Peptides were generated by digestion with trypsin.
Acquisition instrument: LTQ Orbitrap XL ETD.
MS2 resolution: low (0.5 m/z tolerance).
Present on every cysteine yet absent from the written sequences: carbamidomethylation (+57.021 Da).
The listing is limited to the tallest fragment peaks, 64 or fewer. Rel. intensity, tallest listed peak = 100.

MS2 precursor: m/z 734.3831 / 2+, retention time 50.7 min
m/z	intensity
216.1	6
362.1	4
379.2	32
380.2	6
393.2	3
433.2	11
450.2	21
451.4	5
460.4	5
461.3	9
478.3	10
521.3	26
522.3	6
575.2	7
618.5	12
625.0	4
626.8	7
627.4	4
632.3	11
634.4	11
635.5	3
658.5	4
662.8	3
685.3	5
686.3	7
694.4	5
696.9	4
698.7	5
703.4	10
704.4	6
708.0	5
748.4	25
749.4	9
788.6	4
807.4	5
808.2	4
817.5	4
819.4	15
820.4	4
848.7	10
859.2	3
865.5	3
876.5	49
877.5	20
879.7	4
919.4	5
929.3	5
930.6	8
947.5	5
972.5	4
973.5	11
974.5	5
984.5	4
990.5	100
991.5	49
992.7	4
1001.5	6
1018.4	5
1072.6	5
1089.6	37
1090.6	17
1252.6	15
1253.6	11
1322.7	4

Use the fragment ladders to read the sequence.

Neutral mass 1466.752 Da (precursor m/z 734.3831, 2+).

For the y series, read from the C-terminus and start from water plus a proton (19.018):
y? 393.2: +374.2 = an unresolved gap
y? 450.2: +57.0 = G
y? 521.3: +71.1 = A
y? 634.4: +113.1 = L/I
y? 748.4: +114.0 = N
y? 819.4: +71.0 = A
y? 876.5: +57.1 = G
y? 990.5: +114.0 = N
y? 1089.6: +99.1 = V
y? 1252.6: +163.0 = Y
Between the last y ion and the whole peptide (MH+): 215.2 = a gap, perhaps K/Q + S, or N + T

For the b series, read from the N-terminus and start from a proton (1.007):
b2 216.1: +215.1 = a gap, perhaps K/Q + S, or N + T
b3 379.2: +163.1 = Y
b4 478.3: +99.1 = V
b? 947.5: +469.2 = an unresolved gap
b? 1018.4: +70.9 = A

Result: (215.1 Da)YVNGANLAG(374.2 Da), incomplete where a mass is shown. L = Leu or Ile.

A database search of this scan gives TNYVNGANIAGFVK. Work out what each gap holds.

TN weighs 215.091, for the gap of 215.1.
FVK weighs 374.232, for the gap of 374.2.
Calculated mass 1466.752 Da; observed 1466.752 Da.

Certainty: 99%
Labelled peaks: 216.1 = b2+, 362.1 = b3-NH3+, 379.2 = b3+, 380.2 = b3+ iso1, 393.2 = y3+, 433.2 = y4-NH3+, 450.2 = y4+, 451.4 = y4+ iso1, 461.3 = b4-NH3+, 478.3 = b4+, 521.3 = y5+, 522.3 = y5+ iso1, 575.2 = b5-NH3+, 632.3 = b6-NH3+, 634.4 = y6+, 635.5 = y6+ iso1, 703.4 = b7-NH3+, 704.4 = b7-NH3+ iso1, 748.4 = y7+, 749.4 = y7+ iso1, 817.5 = b8-NH3+, 819.4 = y8+, 820.4 = y8+ iso1, 876.5 = y9+, 877.5 = y9+ iso1, 930.6 = b9-NH3+, 947.5 = b9+, 972.5 = y10-H2O+, 973.5 = y10-NH3+, 974.5 = y10-NH3+ iso1, 990.5 = y10+, 991.5 = y10+ iso1, 1001.5 = b10-NH3+, 1018.4 = b10+, 1072.6 = y11-NH3+, 1089.6 = y11+, 1090.6 = y11+ iso1, 1252.6 = y12+, 1253.6 = y12+ iso1